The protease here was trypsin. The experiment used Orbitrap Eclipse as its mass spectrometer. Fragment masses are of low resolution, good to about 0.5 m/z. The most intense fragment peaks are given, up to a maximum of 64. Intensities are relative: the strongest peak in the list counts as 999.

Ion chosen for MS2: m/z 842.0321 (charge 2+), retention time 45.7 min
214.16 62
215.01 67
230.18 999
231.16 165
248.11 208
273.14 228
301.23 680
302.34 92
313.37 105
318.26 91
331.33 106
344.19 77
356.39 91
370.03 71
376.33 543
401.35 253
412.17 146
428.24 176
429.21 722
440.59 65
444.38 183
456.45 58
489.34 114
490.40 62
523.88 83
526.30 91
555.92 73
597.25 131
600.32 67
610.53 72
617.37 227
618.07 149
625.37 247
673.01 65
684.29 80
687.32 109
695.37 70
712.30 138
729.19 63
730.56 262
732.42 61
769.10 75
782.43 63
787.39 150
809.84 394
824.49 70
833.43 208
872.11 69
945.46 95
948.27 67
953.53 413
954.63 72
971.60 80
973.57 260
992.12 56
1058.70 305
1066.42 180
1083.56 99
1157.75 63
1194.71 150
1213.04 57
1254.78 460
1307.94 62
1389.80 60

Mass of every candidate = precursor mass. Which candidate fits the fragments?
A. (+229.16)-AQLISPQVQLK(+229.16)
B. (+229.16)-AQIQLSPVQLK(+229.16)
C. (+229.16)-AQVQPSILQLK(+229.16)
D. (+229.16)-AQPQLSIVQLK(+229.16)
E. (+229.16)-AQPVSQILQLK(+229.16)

E

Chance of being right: 99%
Marked peaks: 376.33 (y(1)); 489.34 (y(2)); 617.37 (y(3)); 730.56 (y(4)); 971.60 (y(6)); 1058.70 (y(7)); 1157.75 (y(8)); 1254.78 (y(9)); 301.23 (b(1)); 429.21 (b(2)); 526.30 (b(3)); 625.37 (b(4)); 712.30 (b(5)); 953.53 (b(7)); 1194.71 (b(9)); 1307.94 (b(10)); 600.32 (y(3)-NH3); 412.17 (b(2)-NH3); 695.37 (b(5)-NH3); 273.14 (a(1)); 401.35 (a(2))